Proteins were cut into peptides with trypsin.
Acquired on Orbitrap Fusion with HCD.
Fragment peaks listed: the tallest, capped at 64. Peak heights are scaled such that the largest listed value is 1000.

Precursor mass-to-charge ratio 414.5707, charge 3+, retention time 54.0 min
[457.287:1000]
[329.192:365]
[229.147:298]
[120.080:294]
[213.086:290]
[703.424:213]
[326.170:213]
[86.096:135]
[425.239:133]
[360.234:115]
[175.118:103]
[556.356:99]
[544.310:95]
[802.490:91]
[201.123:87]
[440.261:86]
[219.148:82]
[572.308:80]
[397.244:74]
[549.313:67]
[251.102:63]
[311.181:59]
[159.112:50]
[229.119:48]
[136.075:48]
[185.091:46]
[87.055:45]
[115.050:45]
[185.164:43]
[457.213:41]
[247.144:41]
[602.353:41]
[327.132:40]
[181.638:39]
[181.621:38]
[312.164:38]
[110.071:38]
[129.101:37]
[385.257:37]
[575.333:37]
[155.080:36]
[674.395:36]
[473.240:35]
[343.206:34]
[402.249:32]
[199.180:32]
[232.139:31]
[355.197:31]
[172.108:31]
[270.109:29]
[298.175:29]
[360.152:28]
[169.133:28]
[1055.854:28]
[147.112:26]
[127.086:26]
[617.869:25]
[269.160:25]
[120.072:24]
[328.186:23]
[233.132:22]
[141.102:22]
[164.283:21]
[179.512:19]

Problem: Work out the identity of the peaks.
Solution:
y1	147.112
y3	360.234
y4	457.287
y4(2+)	229.147
y5	556.356
y6	703.424
y7	802.490
b2	115.050
b4	327.132
y1-H2O	129.101
y3-NH3	343.206
y3-NH3(2+)	172.108
y4-NH3	440.261
a2	87.055
internal-GP-CO	127.086
internal-GP	155.080
internal-PD-CO	185.091
internal-DI-CO	201.123
internal-PD	213.086
internal-VF-CO	219.148
internal-DI	229.119
internal-VF	247.144
internal-GPD	270.109
internal-PGR	311.181
internal-PDI	326.170
internal-DIV	328.186
internal-PDIV	425.239
internal-PDIVF	572.308
imm. L/I	86.096
imm. F	120.080

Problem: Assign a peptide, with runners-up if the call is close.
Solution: GGPDIVFVPGRK
How sure: 99%

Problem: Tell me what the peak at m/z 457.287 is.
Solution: The peak at m/z 457.287 comes from y4, that is, the last 4 residues (PGRK), charge 1+.